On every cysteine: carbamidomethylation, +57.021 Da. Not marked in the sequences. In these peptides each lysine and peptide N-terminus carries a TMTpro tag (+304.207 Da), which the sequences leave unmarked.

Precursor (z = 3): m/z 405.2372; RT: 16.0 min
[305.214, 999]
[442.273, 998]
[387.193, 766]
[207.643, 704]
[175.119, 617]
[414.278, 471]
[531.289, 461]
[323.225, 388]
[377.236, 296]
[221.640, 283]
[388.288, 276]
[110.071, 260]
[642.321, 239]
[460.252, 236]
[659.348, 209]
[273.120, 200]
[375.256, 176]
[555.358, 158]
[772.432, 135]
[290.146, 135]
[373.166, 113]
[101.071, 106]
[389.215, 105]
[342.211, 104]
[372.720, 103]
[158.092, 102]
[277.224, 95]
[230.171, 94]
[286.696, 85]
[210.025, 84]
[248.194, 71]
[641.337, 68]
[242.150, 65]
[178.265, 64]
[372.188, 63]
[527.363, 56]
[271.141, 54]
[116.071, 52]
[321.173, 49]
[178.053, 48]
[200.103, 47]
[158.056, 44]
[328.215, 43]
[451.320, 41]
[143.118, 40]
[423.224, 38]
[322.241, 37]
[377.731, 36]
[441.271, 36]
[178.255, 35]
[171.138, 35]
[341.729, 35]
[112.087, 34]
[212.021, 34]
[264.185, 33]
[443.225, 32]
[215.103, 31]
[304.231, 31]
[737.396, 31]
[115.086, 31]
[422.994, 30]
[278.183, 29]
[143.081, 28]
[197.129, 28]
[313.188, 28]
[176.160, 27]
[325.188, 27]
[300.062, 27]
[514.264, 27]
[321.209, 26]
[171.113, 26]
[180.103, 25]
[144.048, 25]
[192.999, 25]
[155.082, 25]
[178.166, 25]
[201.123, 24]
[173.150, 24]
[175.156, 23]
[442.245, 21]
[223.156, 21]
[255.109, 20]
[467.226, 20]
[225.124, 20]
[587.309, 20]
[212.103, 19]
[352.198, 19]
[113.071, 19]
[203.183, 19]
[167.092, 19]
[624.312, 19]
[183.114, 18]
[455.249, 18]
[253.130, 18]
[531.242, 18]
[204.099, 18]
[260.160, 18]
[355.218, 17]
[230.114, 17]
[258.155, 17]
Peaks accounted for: 175.119 y1 | 290.146 y2 | 389.215 y3 | 460.252 y4 | 531.289 y5 | 659.348 y6 | 772.432 y7 | 442.273 b1 | 221.640 b1^2 | 555.358 b2 | 278.183 b2^2 | 342.211 b3^2 | 377.731 b4^2 | 158.092 y1-NH3 | 273.120 y2-NH3 | 372.188 y3-NH3 | 442.245 y4-H2O | 443.225 y4-NH3 | 514.264 y5-NH3 | 641.337 y6-H2O | 642.321 y6-NH3 | 321.173 y6-H2O^2 | 414.278 a1 | 527.363 a2 | 115.086 AA-CO internal | 143.081 AA internal | 143.118 AV-CO internal | 171.113 AV internal | 200.103 QA internal | 215.103 VD internal | 242.150 LQ internal | 271.141 QAA internal | 313.188 LQA internal | 101.071 immonium Q | 110.071 immonium H | 112.087 immonium R-NH3 | 305.214 whole tag
Shortlist: {"HLQAAVDR": 0.99}
Molecular formula: C46[13C]7H89N15[15N]2O15
Share of listed intensity explained: 59%
Bond coverage: 7 of 7
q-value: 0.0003
Source protein: Protein bicaudal D homolog 2 (Bicd2, Q921C5)
Neutral mass: 1212.690 Da

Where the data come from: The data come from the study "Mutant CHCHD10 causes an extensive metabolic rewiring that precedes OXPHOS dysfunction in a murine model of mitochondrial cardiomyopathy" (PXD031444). The sample derives from Mus musculus. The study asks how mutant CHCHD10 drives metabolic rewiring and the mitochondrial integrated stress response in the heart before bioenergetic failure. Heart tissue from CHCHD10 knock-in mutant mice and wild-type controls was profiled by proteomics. Conditions of this sample: material: heart. Digestion was done with trypsin. Mass spectrometer: Orbitrap Fusion Lumos. Fragmentation method: HCD.